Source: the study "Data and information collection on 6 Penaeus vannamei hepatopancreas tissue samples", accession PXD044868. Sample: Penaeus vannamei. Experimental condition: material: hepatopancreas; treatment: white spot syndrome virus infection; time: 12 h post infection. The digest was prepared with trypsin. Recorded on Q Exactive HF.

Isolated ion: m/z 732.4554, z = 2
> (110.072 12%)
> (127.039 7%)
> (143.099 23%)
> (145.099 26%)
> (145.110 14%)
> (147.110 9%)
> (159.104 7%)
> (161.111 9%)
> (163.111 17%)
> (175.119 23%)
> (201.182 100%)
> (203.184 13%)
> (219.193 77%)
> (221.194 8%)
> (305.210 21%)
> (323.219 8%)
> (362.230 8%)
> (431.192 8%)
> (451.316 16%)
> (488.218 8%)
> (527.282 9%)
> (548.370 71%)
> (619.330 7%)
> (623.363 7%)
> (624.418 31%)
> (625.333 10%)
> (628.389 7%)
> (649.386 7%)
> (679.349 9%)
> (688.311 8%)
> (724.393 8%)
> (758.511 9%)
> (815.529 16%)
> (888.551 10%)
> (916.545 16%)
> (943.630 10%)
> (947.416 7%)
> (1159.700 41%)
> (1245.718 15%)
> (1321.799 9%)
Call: TDK[+304.2054]GPLPK[+304.2054]
Reliability: very high, 99%
Other contenders: -
Elemental formula: C52[13C]14H114N16[15N]2O18 | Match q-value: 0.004 | Protein: Putative filamin-A isoform X3 (C7M84_021887, A0A423U897) | Location: 961-968 | Organism: Penaeus vannamei | Precursor neutral mass: 1462.896 Da | Order not fixed by the main ion series: T1-D2, P5-L6
Labelled peaks:
> (110.072 12%) <n/a>
> (127.039 7%) <n/a>
> (143.099 23%) <n/a>
> (145.099 26%) <n/a>
> (145.110 14%) <n/a>
> (147.110 9%) <n/a>
> (159.104 7%) <n/a>
> (161.111 9%) <n/a>
> (163.111 17%) <n/a>
> (175.119 23%) <n/a>
> (201.182 100%) <n/a>
> (203.184 13%) <n/a>
> (219.193 77%) <n/a>
> (221.194 8%) <n/a>
> (305.210 21%) <n/a>
> (323.219 8%) <n/a>
> (362.230 8%) <n/a>
> (431.192 8%) <n/a>
> (451.316 16%) <y1>
> (488.218 8%) <n/a>
> (527.282 9%) <n/a>
> (548.370 71%) <y2>
> (619.330 7%) <n/a>
> (623.363 7%) <n/a>
> (624.418 31%) <y6 2+>
> (625.333 10%) <n/a>
> (628.389 7%) <n/a>
> (649.386 7%) <b3>
> (679.349 9%) <n/a>
> (688.311 8%) <n/a>
> (724.393 8%) <n/a>
> (758.511 9%) <y4>
> (815.529 16%) <y5>
> (888.551 10%) <a6>
> (916.545 16%) <b6>
> (943.630 10%) <n/a>
> (947.416 7%) <n/a>
> (1159.700 41%) <n/a>
> (1245.718 15%) <n/a>
> (1321.799 9%) <n/a>